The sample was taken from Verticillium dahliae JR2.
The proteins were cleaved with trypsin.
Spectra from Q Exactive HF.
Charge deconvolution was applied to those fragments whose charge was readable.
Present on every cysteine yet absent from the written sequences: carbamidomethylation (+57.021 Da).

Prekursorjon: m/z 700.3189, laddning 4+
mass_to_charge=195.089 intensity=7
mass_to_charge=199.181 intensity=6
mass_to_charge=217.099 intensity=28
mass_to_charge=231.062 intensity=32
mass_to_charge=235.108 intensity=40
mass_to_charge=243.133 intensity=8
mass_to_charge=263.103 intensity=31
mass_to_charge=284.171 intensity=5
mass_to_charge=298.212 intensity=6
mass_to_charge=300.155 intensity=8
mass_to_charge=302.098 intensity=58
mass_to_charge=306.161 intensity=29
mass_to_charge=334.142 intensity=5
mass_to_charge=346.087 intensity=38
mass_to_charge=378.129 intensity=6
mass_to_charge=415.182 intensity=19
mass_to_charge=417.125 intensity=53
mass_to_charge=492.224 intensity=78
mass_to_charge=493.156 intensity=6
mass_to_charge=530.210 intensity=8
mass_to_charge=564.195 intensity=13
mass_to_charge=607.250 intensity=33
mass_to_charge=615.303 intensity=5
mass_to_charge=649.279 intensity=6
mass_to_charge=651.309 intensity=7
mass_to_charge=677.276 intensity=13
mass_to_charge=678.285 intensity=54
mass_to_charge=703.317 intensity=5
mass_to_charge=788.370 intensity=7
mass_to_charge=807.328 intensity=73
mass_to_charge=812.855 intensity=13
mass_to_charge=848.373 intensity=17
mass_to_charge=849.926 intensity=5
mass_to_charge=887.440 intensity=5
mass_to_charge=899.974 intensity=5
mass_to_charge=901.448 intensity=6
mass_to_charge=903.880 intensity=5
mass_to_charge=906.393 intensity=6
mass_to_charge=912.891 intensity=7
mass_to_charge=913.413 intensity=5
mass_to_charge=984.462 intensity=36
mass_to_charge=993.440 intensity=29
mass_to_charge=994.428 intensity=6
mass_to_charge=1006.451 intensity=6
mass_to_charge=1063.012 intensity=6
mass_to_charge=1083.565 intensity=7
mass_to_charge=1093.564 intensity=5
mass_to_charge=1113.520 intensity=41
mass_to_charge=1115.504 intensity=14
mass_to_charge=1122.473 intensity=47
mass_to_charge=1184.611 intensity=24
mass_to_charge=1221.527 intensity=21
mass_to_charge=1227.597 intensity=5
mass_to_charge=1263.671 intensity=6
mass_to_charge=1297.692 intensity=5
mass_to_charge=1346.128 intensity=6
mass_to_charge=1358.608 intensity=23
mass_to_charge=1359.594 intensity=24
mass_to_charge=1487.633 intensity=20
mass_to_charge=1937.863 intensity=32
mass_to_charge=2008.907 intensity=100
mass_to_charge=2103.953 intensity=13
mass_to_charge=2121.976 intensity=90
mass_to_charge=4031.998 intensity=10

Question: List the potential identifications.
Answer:
#1 FDDDAIIALEAHEHVESVEADGEMR (firm, 99%)

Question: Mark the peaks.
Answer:
* 231.062 = internal-DD
* 235.108 = a2
* 243.133 = internal-LE
* 263.103 = b2
* 298.212 = internal-AII
* 300.155 = internal-DAI
* 302.098 = internal-DDA
* 306.161 = y2
* 346.087 = internal-DDD
* 378.129 = b3
* 415.182 = internal-DDAI
* 417.125 = internal-DDDA
* 492.224 = y4
* 493.156 = b4
* 564.195 = b5
* 607.250 = y5
* 649.279 = a6
* 677.276 = b6
* 678.285 = y6
* 807.328 = y7
* 812.855 = y14^2
* 848.373 = y15^2
* 903.880 = y16-18^2
* 906.393 = y8
* 912.891 = y16^2
* 993.440 = y9
* 1122.473 = y10
* 1221.527 = y11
* 1358.608 = y12
* 1487.633 = y13
* 1937.863 = y17
* 2008.907 = y18
* 2103.953 = y19-18
* 2121.976 = y19

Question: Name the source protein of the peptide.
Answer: Uncharacterized protein (VDGE_00383, A0A2J8F021), residues 45 to 69.